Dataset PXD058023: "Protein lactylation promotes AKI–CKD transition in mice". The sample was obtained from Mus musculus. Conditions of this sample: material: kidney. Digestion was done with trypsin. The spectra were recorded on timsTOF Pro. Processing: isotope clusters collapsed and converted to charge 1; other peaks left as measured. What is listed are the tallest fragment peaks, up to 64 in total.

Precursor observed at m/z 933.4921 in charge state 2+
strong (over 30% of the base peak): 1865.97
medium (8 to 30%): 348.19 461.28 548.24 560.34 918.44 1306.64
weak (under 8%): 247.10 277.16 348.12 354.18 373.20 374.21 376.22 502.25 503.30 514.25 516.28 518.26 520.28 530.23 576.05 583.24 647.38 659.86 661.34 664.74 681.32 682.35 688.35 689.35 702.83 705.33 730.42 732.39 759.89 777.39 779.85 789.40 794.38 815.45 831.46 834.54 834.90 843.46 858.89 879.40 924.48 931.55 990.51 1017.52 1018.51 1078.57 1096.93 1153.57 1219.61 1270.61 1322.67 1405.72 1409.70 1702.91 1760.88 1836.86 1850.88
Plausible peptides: {"YIAIVSTTVETK[Carboxymethyl]EPEK": 0.75}
Peak identities:
1865.97 p
1306.64 y(11)
461.28 b(4)
560.34 b(5)
348.19 b(3)
918.44 y(7)
789.40 y(6)
1405.72 y(12)
647.38 b(6)
1219.61 y(10)
502.25 y(4)
277.16 b(2)
1702.91 y(15)
831.46 b(8)-H2O
688.35 y(5)
373.20 y(3)
759.89 y(13)^2+
924.48 p-H2O^2+
730.42 b(7)-H2O
1017.52 y(8)
843.46 y(15)-NH3^2+
514.25 internal TK[Carboxymethyl]EP